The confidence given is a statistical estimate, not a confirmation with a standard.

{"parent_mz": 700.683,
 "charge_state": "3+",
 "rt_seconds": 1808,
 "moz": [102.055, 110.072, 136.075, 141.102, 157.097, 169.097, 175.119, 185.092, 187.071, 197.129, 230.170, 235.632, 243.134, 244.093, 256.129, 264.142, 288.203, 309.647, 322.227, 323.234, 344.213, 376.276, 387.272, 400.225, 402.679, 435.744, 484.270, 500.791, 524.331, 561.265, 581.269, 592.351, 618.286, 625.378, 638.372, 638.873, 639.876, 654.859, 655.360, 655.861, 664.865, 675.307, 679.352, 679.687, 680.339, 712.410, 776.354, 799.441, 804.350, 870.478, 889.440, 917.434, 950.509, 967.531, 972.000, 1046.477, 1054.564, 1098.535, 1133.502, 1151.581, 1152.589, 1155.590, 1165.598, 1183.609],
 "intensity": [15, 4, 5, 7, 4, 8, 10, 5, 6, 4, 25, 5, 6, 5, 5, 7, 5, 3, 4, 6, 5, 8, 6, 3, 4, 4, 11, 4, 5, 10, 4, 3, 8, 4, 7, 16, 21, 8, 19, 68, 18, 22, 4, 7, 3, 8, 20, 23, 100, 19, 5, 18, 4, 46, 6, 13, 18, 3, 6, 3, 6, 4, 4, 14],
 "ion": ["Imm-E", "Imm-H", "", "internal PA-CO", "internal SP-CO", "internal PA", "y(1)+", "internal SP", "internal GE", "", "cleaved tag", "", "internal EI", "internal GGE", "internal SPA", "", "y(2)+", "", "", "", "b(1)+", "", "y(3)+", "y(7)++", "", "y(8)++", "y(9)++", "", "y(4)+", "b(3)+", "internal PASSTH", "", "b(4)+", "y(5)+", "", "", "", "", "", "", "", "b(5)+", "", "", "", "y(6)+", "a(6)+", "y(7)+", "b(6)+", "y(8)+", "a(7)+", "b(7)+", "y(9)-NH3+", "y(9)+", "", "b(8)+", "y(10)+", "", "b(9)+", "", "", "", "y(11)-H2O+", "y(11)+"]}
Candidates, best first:
1) [TMT6plex]-NGC[Carbamidomethyl]GGEIESPASSTHVLR, probability 99%
Modifications: a TMT 6/10/11-plex tag on the N-terminus and carbamidomethylation on C3
Chemical formula: C83[13C]4H143N26[15N]O31S
Cleavages seen: 16 of 17
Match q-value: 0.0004
Measured neutral mass: 2099.027 Da

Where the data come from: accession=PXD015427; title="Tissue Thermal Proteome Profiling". In terms of species, the sample is from Rattus norvegicus. Digestion enzyme: trypsin. How were the spectra acquired? On Q Exactive, using HCD.